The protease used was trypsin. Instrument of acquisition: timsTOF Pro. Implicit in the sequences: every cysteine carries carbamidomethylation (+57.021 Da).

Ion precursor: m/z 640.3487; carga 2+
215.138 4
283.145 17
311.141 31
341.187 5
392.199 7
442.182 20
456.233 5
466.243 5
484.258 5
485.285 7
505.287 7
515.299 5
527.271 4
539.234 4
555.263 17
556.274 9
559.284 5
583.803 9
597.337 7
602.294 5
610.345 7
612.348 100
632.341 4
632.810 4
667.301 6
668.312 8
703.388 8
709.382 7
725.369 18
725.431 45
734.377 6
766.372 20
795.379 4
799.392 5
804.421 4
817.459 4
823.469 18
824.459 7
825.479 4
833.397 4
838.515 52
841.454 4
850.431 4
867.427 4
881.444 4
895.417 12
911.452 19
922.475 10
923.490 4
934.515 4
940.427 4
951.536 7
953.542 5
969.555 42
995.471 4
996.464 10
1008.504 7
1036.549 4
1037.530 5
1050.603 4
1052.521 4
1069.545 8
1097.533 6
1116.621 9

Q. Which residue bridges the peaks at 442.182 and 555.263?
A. Gap: 113.081 | Match: leucine or isoleucine (L/I) | Residue mass: 113.084

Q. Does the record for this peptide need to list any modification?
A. No.

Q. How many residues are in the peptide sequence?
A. 10 residues.

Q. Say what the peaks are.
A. 283.145 a2, 311.141 b2, 341.187 y3-H2O, 392.199 int(FML), 442.182 b3, 466.243 int(PRPD), 485.285 y8 2+, 505.287 int(FMLI), 515.299 y4, 527.271 a4, 555.263 b4, 612.348 y5, 725.431 y6, 838.515 y7, 951.536 y8-H2O, 969.555 y8, 1116.621 y9

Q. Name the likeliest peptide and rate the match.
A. YFMLIPRPDK
Estimated probability: 0.99
Likely also present: LASLEVESFER, charge 2, m/z 640.33; its peaks: 667.301 y5, 766.372 y6, 895.417 y7, 1008.504 y8